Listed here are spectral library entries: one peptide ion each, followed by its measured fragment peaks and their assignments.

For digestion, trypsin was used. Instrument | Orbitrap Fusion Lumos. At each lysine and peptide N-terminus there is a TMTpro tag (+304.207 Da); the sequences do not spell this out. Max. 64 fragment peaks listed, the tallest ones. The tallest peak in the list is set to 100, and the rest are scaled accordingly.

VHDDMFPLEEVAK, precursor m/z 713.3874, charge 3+
mz:141.578; intensity:3
mz:183.149; intensity:9; id:int(PL-28)
mz:211.143; intensity:12; id:int(PL)
mz:226.819; intensity:49
mz:226.834; intensity:4
mz:230.170; intensity:5
mz:259.092; intensity:3; id:int(EE)
mz:283.425; intensity:3
mz:291.846; intensity:3
mz:305.213; intensity:3; id:intact tag
mz:328.687; intensity:9; id:b3^2
mz:340.186; intensity:12; id:int(PLE)
mz:362.594; intensity:2
mz:376.287; intensity:4; id:a1
mz:385.700; intensity:4
mz:386.201; intensity:100; id:b4^2
mz:404.283; intensity:13; id:b1
mz:437.725; intensity:15
mz:441.236; intensity:4
mz:451.219; intensity:4
mz:451.319; intensity:32; id:y1
mz:451.720; intensity:39; id:b5^2
mz:469.227; intensity:11; id:int(PLEE)
mz:502.253; intensity:8
mz:511.257; intensity:16
mz:516.250; intensity:4; id:b6-18^2
mz:522.356; intensity:52; id:y2
mz:525.255; intensity:24; id:b6^2
mz:541.342; intensity:6; id:b2
mz:573.782; intensity:10; id:b7^2
mz:621.424; intensity:21; id:y3
mz:630.824; intensity:4
mz:694.844; intensity:3; id:b9^2
mz:695.353; intensity:4; id:b9^2+i
mz:732.462; intensity:4; id:y4-18
mz:745.317; intensity:3
mz:750.466; intensity:14; id:y4
mz:771.395; intensity:20; id:b4
mz:861.499; intensity:3; id:y5-18
mz:874.438; intensity:6; id:a5
mz:879.510; intensity:15; id:y5
mz:902.434; intensity:16; id:b5
mz:905.711; intensity:4
mz:992.592; intensity:6; id:y6
mz:1021.505; intensity:9; id:a6
mz:1049.502; intensity:24; id:b6
mz:1089.646; intensity:10; id:y7
mz:1155.949; intensity:4
mz:1252.399; intensity:3
mz:1912.994; intensity:3
mz:2170.593; intensity:4
Probability: 0.99

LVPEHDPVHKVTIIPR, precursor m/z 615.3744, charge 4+
mz:110.071; intensity:41; id:imm H
mz:136.075; intensity:17
mz:226.822; intensity:35
mz:228.133; intensity:10
mz:230.170; intensity:14
mz:253.092; intensity:19; id:int(HD)
mz:255.145; intensity:6; id:y2-17
mz:272.171; intensity:9; id:y2
mz:285.687; intensity:5
mz:299.171; intensity:5
mz:302.192; intensity:10
mz:305.213; intensity:16; id:intact tag
mz:322.688; intensity:7
mz:336.684; intensity:7
mz:337.711; intensity:20
mz:349.220; intensity:7
mz:385.255; intensity:7; id:y3
mz:388.286; intensity:10
mz:390.304; intensity:9; id:a1
mz:394.253; intensity:13
mz:418.298; intensity:56; id:b1
mz:423.276; intensity:12; id:y8^3
mz:440.763; intensity:18; id:b5^2
mz:451.319; intensity:18
mz:479.187; intensity:21; id:int(PEHD)
mz:486.792; intensity:43
mz:498.278; intensity:46; id:b6^2
mz:508.340; intensity:34
mz:517.365; intensity:85; id:b2
mz:535.304; intensity:7
mz:546.357; intensity:9
mz:565.881; intensity:17; id:y7^2
mz:572.678; intensity:9; id:y12^3
mz:595.371; intensity:37
mz:599.385; intensity:18; id:y5
mz:603.377; intensity:31
mz:634.411; intensity:41; id:y8^2
mz:674.414; intensity:87
mz:692.390; intensity:16
mz:698.454; intensity:22; id:y6
mz:709.415; intensity:40
mz:732.470; intensity:100; id:y10^2
mz:743.460; intensity:50; id:b4
mz:768.787; intensity:14
mz:787.498; intensity:27
mz:789.984; intensity:15; id:y11^2
mz:855.457; intensity:7
mz:872.474; intensity:10
mz:895.415; intensity:7
mz:901.538; intensity:17
mz:971.557; intensity:12; id:y14^2
mz:972.063; intensity:18; id:b12-18^2
mz:976.637; intensity:4
mz:995.542; intensity:15; id:b6
mz:1072.573; intensity:13
mz:1073.555; intensity:13
mz:1074.578; intensity:16; id:b7-18
mz:1075.555; intensity:9
mz:1112.695; intensity:5
mz:1113.692; intensity:6
mz:1302.804; intensity:5
mz:1308.813; intensity:16
mz:1309.815; intensity:27
mz:1424.843; intensity:5
Probability: 0.99

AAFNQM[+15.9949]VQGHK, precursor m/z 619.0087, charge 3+
mz:110.071; intensity:10; id:imm H
mz:120.081; intensity:17; id:imm F
mz:226.818; intensity:21
mz:230.170; intensity:14
mz:243.109; intensity:9; id:int(NQ)
mz:262.118; intensity:10; id:int(FN)
mz:294.693; intensity:36; id:y2^2
mz:297.681; intensity:11
mz:305.214; intensity:18; id:intact tag
mz:323.203; intensity:24; id:y3^2
mz:350.208; intensity:14
mz:354.703; intensity:36
mz:363.217; intensity:26
mz:376.251; intensity:36; id:b1
mz:378.227; intensity:15
mz:378.719; intensity:21; id:y4-17^2
mz:387.233; intensity:13; id:y4^2
mz:388.287; intensity:17
mz:410.220; intensity:12
mz:418.732; intensity:43
mz:436.767; intensity:15; id:y5^2
mz:447.288; intensity:100; id:b2
mz:451.320; intensity:96; id:y1
mz:451.737; intensity:11
mz:460.251; intensity:27
mz:483.245; intensity:11
mz:483.735; intensity:10
mz:492.249; intensity:35
mz:566.362; intensity:6; id:a3
mz:569.326; intensity:9
mz:583.662; intensity:5
mz:588.378; intensity:51; id:y2
mz:592.000; intensity:19
mz:594.357; intensity:70; id:b3
mz:597.676; intensity:58; id:parent-64^3
mz:602.322; intensity:6
mz:644.399; intensity:5
mz:645.399; intensity:92; id:y3
mz:656.859; intensity:6
mz:672.869; intensity:5
mz:680.405; intensity:6; id:a4
mz:707.403; intensity:5
mz:708.398; intensity:67; id:b4
mz:725.426; intensity:12
mz:755.445; intensity:16; id:y4-18
mz:756.432; intensity:39; id:y4-17
mz:773.458; intensity:31; id:y4
mz:808.461; intensity:15; id:a5
mz:817.447; intensity:26
mz:818.451; intensity:44; id:b5-18
mz:836.457; intensity:50; id:b5
mz:849.945; intensity:9
mz:850.445; intensity:14
mz:872.526; intensity:26; id:y5
mz:919.494; intensity:25; id:b6-64
mz:955.567; intensity:15; id:y6-64
mz:983.490; intensity:19; id:b6
mz:1018.565; intensity:12; id:b7-64
mz:1082.565; intensity:8; id:b7
mz:1146.615; intensity:8; id:b8-64
mz:1203.638; intensity:7; id:b9-64
mz:1476.764; intensity:11
mz:1480.774; intensity:10
mz:1482.777; intensity:7
Probability: 0.99